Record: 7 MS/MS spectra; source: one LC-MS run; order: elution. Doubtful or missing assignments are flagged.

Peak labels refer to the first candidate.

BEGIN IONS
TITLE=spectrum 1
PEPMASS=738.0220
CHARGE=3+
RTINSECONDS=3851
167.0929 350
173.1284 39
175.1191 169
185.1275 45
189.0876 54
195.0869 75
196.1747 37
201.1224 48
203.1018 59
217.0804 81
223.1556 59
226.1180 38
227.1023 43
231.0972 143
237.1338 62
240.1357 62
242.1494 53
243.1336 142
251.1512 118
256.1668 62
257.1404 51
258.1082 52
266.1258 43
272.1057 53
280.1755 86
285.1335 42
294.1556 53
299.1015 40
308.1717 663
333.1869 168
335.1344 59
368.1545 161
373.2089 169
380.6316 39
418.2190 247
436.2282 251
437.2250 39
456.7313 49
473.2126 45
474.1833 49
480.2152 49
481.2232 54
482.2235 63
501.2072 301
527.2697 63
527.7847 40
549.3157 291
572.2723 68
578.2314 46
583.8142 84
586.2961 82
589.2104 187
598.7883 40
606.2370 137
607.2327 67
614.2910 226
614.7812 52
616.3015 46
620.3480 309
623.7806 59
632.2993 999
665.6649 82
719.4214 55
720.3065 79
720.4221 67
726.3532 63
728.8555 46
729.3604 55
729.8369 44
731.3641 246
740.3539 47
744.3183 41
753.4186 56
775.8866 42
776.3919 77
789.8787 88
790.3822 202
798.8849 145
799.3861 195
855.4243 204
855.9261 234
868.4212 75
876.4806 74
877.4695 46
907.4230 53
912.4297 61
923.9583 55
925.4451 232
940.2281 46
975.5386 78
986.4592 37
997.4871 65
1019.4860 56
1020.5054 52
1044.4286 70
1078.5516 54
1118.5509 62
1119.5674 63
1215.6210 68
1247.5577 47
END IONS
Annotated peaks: 175.12 [y_1]; 189.09 [a_2]; 217.08 [b_2]; 294.16 [internal-GHV]; 333.19 [y_3]; 473.21 [a_4]; 501.21 [b_4]; 527.27 [y_10^2]; 583.81 [y_11^2]; 586.30 [a_5]; 614.29 [b_5]; 616.30 [y_17^3]; 632.30 [y_6]; 731.36 [y_7]; 740.35 [b_13^2]; 789.88 [b_14^2]; 790.38 [b_14^2+i]; 798.88 [y_15^2]; 799.39 [y_15^2+i]; 855.42 [y_16^2]; 855.93 [y_16^2+i]; 868.42 [y_8]; 907.42 [y_9-H2O]; 923.96 [y_17^2]; 925.45 [y_9]; 997.49 [y_18^2]; 1044.43 [b_9]
Candidates, best first:
  SEFHIEADDLKGHVPSDSAR selected as M+2 - 0.99
Modifications: none
Intensity explained: 40%
Bond coverage: 12 of 19
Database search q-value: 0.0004
Precursor neutral mass: 2211.044 Da (M+2 peak)

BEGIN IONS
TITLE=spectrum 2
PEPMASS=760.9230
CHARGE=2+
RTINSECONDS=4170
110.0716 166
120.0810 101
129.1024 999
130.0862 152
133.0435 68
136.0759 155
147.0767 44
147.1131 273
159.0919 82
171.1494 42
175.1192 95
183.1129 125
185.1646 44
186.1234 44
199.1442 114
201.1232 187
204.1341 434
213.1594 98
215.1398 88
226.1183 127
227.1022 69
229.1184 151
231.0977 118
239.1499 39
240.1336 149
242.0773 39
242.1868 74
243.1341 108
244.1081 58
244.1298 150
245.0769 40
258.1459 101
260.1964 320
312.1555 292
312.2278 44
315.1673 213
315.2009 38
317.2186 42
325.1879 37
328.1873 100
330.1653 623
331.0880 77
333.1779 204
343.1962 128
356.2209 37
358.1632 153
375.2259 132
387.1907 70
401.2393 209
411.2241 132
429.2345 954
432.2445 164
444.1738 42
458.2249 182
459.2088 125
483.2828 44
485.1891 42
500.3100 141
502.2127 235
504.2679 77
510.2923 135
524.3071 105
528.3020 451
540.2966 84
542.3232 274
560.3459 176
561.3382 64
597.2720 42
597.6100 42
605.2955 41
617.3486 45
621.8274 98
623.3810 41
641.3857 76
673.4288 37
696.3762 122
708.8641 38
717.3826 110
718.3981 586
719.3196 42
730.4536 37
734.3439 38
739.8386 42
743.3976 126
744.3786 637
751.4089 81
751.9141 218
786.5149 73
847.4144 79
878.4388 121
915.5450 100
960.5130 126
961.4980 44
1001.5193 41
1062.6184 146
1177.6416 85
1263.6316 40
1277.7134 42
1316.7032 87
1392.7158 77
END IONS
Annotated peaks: 120.08 [F immonium]; 129.10 [y_1-H2O]; 130.09 [y_1-NH3]; 147.11 [y_1]; 186.12 [y_2-H2O]; 204.13 [y_2]; 226.12 [b_2-H2O]; 227.10 [b_2-NH3]; 244.13 [b_2]; 315.17 [y_3-H2O]; 315.20 [a_3]; 325.19 [b_3-H2O]; 333.18 [y_3]; 343.20 [b_3]; 356.22 [internal-ELI]; 432.24 [y_4]; 458.22 [b_4]; 542.32 [y_5-H2O]; 560.35 [y_5]; 605.30 [b_5]; 673.43 [y_6]; 696.38 [y_12^2]; 734.34 [b_6]; 751.41 [prec-H2O^2]; 751.91 [prec-NH3^2]; 786.51 [y_7]; 847.41 [b_7]; 915.55 [y_8]; 960.51 [b_8]; 1062.62 [y_9]; 1177.64 [y_10]; 1316.70 [b_11]
Candidates, best first:
  KDVDFELIKVEGK selected as M+1 - 0.99
Modifications: none
Intensity explained: 35%
Bond coverage: 12 of 12
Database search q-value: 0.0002
Precursor neutral mass: 1519.831 Da (M+1 peak)

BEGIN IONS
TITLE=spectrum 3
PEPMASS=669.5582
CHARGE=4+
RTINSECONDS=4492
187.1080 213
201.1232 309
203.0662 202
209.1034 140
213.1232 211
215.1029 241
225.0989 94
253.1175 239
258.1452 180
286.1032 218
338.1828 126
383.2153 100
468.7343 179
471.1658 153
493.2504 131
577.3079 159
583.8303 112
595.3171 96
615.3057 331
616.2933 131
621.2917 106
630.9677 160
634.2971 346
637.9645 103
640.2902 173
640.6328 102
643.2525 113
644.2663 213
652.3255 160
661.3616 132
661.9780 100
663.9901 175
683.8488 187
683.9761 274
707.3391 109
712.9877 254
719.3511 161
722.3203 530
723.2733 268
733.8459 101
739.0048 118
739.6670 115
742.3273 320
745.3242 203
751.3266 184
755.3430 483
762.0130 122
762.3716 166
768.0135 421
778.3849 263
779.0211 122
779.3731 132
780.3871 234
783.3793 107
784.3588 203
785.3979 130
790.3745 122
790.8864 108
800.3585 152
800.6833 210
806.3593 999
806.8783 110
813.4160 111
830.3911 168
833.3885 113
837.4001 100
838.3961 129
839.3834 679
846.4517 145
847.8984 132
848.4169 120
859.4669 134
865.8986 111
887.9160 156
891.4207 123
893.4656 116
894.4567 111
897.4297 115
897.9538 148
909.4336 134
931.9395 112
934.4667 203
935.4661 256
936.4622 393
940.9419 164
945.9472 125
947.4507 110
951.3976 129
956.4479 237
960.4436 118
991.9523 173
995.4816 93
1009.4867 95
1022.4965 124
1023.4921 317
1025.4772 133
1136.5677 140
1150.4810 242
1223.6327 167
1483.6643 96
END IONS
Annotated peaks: 253.12 [y_2]; 258.15 [b_3]; 471.17 [internal-DSHM]; 637.96 [y_16^3]; 644.27 [y_11^2]; 723.27 [y_6]; 739.00 [y_19^3]; 742.33 [y_13^2]; 745.32 [b_8-H2O]; 768.01 [y_20^3]; 806.36 [y_21^3]; 839.38 [y_22^3]; 887.92 [y_15^2]; 947.45 [y_16-H2O^2]; 951.40 [y_8]; 956.45 [y_16^2]; 991.95 [y_17^2]; 1150.48 [y_10]; 1483.66 [y_13]
Candidates, best first:
  SAVDSTMAHYKPVHAQLDSHMDSF selected as M+1 - 0.99
Modifications: none
Intensity explained: 27%
Bond coverage: 13 of 23
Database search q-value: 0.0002
Precursor neutral mass: 2674.204 Da (M+1 peak)

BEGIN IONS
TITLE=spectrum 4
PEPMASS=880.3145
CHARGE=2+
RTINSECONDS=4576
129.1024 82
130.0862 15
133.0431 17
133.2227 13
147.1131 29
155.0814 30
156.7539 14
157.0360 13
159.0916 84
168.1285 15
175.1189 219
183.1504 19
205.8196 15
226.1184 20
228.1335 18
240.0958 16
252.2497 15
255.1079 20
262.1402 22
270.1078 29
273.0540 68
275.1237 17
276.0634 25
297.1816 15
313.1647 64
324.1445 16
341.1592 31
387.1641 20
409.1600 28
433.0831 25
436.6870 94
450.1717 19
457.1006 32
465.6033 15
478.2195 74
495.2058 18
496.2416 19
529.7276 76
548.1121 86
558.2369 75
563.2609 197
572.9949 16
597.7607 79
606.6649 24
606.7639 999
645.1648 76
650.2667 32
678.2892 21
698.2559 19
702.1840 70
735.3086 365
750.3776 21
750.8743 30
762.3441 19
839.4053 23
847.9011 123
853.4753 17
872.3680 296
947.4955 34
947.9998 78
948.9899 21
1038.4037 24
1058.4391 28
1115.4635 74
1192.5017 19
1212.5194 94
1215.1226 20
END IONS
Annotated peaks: 133.04 [C(cam) immonium]; 155.08 [internal-PG]; 159.09 [W immonium]; 175.12 [y_1]; 270.11 [internal-DPG]; 273.05 [b_2]; 276.06 [internal-C[Carbamidomethyl]D]; 324.14 [internal-WH]; 341.16 [internal-PGW]; 433.08 [b_3]; 436.69 [y_7^2]; 450.17 [y_3]; 478.22 [internal-PGWH]; 529.73 [y_8^2]; 548.11 [b_4]; 558.24 [y_9^2]; 563.26 [y_4]; 597.76 [y_10-H2O^2]; 606.76 [y_10^2]; 645.16 [b_5]; 650.27 [internal-PGWHGD]; 678.29 [y_5]; 702.18 [b_6]; 735.31 [y_6]; 872.37 [y_7]; 1058.44 [y_8]; 1115.46 [y_9]; 1212.52 [y_10]
Candidates, best first:
  C[Pyro-carbamidomethyl]EC[Carbamidomethyl]DPGWHGDLC[Carbamidomethyl]DR - 0.75
  something else - 0.25
Precursor neutral mass: 1758.614 Da

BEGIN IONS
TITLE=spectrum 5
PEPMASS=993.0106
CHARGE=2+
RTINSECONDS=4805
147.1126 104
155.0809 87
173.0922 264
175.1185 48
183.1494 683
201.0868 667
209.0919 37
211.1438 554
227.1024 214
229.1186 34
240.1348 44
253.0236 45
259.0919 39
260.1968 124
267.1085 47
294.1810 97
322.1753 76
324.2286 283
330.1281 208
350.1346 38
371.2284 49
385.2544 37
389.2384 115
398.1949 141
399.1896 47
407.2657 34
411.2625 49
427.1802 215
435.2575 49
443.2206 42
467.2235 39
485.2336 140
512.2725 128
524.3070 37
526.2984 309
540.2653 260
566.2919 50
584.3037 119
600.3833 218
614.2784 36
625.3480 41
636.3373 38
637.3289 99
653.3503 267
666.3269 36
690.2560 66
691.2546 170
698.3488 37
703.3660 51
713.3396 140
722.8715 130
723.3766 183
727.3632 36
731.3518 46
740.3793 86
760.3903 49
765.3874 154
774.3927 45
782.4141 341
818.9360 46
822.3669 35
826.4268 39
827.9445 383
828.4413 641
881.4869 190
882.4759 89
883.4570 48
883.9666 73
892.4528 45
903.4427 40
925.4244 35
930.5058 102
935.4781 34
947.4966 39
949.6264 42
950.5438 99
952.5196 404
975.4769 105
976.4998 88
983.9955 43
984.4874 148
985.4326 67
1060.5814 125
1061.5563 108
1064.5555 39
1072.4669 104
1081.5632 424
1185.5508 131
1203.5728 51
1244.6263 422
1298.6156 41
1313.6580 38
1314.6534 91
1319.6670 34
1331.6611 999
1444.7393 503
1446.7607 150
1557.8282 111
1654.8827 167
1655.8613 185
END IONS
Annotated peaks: 147.11 [y_1]; 173.09 [a_2]; 183.15 [internal-PI-CO]; 201.09 [b_2]; 209.09 [internal-EP-H2O]; 211.14 [internal-PI]; 227.10 [internal-EP]; 259.09 [internal-EE]; 260.20 [y_2]; 267.11 [internal-HE]; 324.23 [internal-PIL]; 330.13 [b_3]; 371.23 [y_3-H2O]; 389.24 [y_3]; 399.19 [a_4]; 411.26 [internal-PILS]; 427.18 [b_4]; 512.27 [a_5]; 526.30 [y_4]; 540.27 [b_5]; 637.33 [y_5-NH3]; 653.35 [b_6]; 666.33 [y_11^2]; 703.37 [internal-PILSYE]; 722.87 [y_12^2]; 723.38 [y_12^2+i]; 740.38 [b_7]; 765.39 [y_6-NH3]; 782.41 [y_6]; 818.94 [y_14-H2O^2]; 827.94 [y_14^2]; 828.44 [y_14^2+i]; 881.49 [y_7]; 883.46 [y_15-H2O^2]; 883.97 [y_15-H2O^2+i]; 892.45 [y_15^2]; 903.44 [b_8]; 952.52 [y_8]; 984.00 [prec-NH3^2]; 1081.56 [y_9]; 1244.63 [y_10]; 1313.66 [y_11-H2O]; 1314.65 [y_11-H2O+i]; 1331.66 [y_11]; 1444.74 [y_12]; 1557.83 [y_13]; 1654.88 [y_14]
Candidates, best first:
  AEEPILSYEAVQQHELK selected as M+1 - 0.99
Modifications: none
Intensity explained: 72%
Bond coverage: 14 of 16
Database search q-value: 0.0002
Precursor neutral mass: 1984.007 Da (M+1 peak)

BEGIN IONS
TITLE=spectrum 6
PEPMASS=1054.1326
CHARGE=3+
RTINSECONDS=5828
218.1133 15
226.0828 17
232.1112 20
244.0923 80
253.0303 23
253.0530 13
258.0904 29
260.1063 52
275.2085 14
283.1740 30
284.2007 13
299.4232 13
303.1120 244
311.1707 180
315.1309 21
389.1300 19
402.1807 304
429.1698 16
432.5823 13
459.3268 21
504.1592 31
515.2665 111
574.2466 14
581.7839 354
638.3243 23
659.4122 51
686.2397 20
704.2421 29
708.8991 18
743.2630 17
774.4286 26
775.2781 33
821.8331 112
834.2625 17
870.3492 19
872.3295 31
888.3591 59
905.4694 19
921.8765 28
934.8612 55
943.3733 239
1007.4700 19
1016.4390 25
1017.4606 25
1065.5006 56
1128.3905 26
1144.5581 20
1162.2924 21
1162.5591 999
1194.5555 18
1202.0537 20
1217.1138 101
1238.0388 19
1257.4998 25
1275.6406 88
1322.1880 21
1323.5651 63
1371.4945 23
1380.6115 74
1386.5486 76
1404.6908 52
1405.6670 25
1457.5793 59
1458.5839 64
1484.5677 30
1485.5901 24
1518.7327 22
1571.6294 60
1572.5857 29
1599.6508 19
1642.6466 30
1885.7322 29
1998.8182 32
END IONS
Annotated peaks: no ion series assigned
Candidates, best first: unidentified
Precursor neutral mass: 3159.376 Da

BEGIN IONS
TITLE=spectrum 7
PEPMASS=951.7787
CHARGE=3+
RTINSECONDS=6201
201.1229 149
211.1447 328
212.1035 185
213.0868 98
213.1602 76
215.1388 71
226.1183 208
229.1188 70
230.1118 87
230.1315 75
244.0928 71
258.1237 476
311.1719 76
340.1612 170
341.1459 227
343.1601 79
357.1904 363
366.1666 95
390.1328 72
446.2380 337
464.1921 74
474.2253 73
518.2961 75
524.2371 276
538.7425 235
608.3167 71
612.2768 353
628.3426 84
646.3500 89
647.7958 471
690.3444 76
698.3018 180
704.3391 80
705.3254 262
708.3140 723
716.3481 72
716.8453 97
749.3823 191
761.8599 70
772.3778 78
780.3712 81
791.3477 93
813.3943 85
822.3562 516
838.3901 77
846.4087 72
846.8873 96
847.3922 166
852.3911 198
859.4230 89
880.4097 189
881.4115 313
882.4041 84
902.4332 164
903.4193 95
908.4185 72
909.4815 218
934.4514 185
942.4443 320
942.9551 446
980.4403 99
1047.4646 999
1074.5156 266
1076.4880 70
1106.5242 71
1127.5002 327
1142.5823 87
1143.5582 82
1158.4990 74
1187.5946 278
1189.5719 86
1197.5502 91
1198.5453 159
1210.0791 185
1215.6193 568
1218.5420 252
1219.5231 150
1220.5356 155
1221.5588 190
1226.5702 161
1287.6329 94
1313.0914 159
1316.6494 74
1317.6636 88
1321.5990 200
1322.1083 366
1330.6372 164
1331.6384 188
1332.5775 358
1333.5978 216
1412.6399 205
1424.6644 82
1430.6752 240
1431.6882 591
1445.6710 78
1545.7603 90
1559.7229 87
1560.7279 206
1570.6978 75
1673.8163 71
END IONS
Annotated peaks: 211.14 [b_2]; 340.16 [internal-NPQ]; 446.24 [internal-FALN]; 464.19 [y_3]; 524.24 [y_8^2]; 608.32 [b_5]; 704.34 [b_12^2]; 708.31 [y_5]; 822.36 [y_6]; 846.41 [b_15^2]; 942.96 [b_17-H2O^2]; 1047.46 [y_8]; 1189.57 [b_10]; 1218.54 [y_10]; 1313.09 [y_22-NH3^2]; 1321.60 [y_22^2]; 1322.11 [y_22^2+i]; 1332.58 [y_11]; 1445.67 [y_12]; 1673.82 [b_15-H2O]
Candidates, best first:
  LPPNWEVSHEFALNGNPQNPFC[Carbamidomethyl]ER selected as M+1 - 0.90
Modifications: carbamidomethylation on C22
Intensity explained: 31%
Bond coverage: 11 of 23
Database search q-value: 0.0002
Precursor neutral mass: 2852.314 Da (M+1 peak)

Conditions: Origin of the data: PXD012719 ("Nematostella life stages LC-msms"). The sample originates from Nematostella vectensis. The study compares proteomes, especially toxin abundances, across life stages of the sea anemone Nematostella vectensis. Unfertilized eggs (4 replicates) were re-run separately from other stages to avoid carry-over of abundant adult toxins, and one adult female sample was re-run for comparability with the earlier dataset. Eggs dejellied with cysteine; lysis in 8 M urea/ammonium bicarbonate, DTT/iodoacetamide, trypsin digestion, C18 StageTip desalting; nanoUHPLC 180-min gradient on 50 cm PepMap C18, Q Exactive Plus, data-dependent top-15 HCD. The peptides result from digestion with trypsin. The data were collected using HCD fragmentation.